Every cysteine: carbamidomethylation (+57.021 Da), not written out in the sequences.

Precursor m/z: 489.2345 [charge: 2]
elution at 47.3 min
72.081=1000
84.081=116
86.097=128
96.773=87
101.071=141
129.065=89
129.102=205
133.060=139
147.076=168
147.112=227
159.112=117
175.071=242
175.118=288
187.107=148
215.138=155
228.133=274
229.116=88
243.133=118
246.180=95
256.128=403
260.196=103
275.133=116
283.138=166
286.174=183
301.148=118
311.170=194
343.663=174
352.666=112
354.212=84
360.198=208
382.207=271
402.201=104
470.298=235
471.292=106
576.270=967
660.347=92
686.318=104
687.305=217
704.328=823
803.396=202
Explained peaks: y1 (175.118); y3 (360.198); y5 (576.270); y6 (704.328); y6++ (352.666); y7 (803.396); b2 (175.071); b4 (402.201); y6-H2O (686.318); y6-NH3 (687.305); y6-H2O++ (343.663); b3-H2O (256.128); a2 (147.076); int SV-CO (159.112); int SV (187.107); int VQ (228.133); Imm-V (72.081); Imm-Q (101.071)
Peptide call: SSVQSEGQR - very high
Chemical formula: C37H64N14O17 | Calculated monoisotopic mass: 976.4574 Da | Mass error: -3.0 ppm | Bonds covered: 5 of 8 | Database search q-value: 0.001 | Stretches of unproven order: S5-E6, G7-Q8

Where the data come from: The protein sample was treated with trypsin for digestion. Spectra were recorded on Q Exactive using HCD fragmentation.